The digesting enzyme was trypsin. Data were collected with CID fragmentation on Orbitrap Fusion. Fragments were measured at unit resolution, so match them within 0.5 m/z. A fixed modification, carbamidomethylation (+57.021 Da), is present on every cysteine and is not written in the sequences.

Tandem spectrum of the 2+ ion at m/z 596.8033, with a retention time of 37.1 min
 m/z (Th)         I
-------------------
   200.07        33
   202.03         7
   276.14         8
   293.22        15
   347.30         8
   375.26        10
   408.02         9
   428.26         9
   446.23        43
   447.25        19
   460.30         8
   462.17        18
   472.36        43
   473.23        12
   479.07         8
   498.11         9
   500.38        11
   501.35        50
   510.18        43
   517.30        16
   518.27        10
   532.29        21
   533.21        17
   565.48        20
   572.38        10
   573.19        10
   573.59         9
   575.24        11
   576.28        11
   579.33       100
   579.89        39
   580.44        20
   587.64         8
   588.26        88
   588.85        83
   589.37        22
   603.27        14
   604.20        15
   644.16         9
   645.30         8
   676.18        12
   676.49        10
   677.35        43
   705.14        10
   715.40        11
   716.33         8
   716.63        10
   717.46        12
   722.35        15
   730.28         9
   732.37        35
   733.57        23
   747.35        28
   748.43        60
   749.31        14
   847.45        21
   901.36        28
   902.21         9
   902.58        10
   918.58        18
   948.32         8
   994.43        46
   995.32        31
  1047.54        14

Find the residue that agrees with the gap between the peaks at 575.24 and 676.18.
A residue mass of 101.05, that of threonine (T), matches the observed gap of 100.94.

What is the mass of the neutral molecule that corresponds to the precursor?
In daltons, 1191.592, from (m/z − 1.00728) × 2.

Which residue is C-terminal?
Lysine (K).

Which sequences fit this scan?
SSTGLATEAEVK
Estimated confidence: firm
Other possibilities: none in contention

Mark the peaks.
y3 = 375.26, y5 = 575.24, y6 = 676.18, y10++ = 510.18, b3 = 276.14, b6 = 517.30, b5-H2O or y4-H2O = 428.26, y4 or b5 = 446.23, y7 or b8 = 747.35, prec-H2O++ = 588.26

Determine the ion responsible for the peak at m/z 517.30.
The ion at m/z 517.30 is b6, corresponding to the first 6 residues (SSTGLA), charge 1+.

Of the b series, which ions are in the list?
b3 and b6.